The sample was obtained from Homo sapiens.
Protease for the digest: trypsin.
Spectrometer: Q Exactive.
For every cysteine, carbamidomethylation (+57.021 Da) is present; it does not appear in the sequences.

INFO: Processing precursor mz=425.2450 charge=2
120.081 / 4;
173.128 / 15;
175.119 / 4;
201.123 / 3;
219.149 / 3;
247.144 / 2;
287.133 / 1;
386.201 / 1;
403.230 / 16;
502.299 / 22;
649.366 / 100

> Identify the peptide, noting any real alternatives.
SLFVVER 0.98

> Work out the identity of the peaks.
120.081 = immonium F, 173.128 = a2, 175.119 = y1, 201.123 = b2, 219.149 = int(FV-CO), 247.144 = int(FV), 287.133 = y2-NH3, 386.201 = y3-NH3, 403.230 = y3, 502.299 = y4, 649.366 = y5

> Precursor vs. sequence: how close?
m/z (calc) = 425.2451; error = -0.2 ppm.